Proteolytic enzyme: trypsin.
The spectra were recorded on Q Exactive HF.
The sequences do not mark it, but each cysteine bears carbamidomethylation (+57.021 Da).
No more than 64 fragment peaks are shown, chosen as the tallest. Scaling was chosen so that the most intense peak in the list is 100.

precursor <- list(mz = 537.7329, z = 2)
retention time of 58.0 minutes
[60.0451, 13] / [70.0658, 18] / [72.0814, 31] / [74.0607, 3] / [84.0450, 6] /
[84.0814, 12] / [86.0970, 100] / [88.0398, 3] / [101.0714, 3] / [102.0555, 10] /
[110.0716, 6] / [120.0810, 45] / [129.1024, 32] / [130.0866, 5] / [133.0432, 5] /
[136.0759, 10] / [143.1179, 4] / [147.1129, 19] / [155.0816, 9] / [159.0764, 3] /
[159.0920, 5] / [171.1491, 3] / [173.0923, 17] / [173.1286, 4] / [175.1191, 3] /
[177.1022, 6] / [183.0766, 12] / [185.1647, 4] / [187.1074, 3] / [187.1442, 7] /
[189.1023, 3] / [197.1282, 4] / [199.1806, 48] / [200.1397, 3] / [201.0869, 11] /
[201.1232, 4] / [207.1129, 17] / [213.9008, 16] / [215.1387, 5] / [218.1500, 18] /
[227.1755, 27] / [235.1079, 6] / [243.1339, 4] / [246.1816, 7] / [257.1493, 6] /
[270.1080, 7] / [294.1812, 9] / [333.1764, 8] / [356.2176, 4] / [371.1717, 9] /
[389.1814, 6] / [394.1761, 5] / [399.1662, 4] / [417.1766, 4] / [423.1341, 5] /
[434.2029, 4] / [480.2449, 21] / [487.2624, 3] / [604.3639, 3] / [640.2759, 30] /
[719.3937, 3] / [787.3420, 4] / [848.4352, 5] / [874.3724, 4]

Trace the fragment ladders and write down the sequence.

Precursor: m/z 537.7329; charge: 2+; neutral mass: 1073.451 Da.

The y ions, taken from the C-terminus, build up from water plus a proton (19.018):
y1 147.1129: +128.0951 = K
y2 218.1500: +71.0371 = A
y3 333.1764: +115.0264 = D
y4 480.2449: +147.0685 = F
y5 640.2759: +160.0310 = C(+57.02)
y6 787.3420: +147.0661 = F
y7 874.3724: +87.0304 = S
End of the y ladder to MH+: 200.09 = a gap (could be A + E, in either order)

Reading, N- to C-terminus: <200.09>SFCFDAK (unresolved stretches are given as masses).

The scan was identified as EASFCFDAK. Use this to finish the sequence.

The gap of 200.09 is EA, calculated 200.080.
The peptide's calculated mass is 1073.449 Da.

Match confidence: confident, 99%
What each peak is: {"60.0451": "Imm-S", "84.0450": "Imm-E-H2O", "84.0814": "Imm-K-NH3", "88.0398": "Imm-D", "102.0555": "a1", "120.0810": "Imm-F", "129.1024": "y1-H2O", "130.0866": "y1-NH3", "133.0432": "Imm-C(cam)", "147.1129": "y1", "173.0923": "a2", "183.0766": "b2-H2O", "200.1397": "y2-H2O", "201.0869": "b2", "201.1232": "y2-NH3", "218.1500": "y2", "270.1080": "b3-H2O", "333.1764": "y3", "394.1761": "y6++", "417.1766": "b4-H2O", "423.1341": "internal CFD", "480.2449": "y4", "640.2759": "y5", "787.3420": "y6", "874.3724": "y7"}
Apparently also in the isolation window: ILEDGTTVKV, charge 2, m/z 537.81; its peaks: b2 227.1755, y2 246.1816, b3 356.2176, y6 604.3639, y7 719.3937, y8 848.4352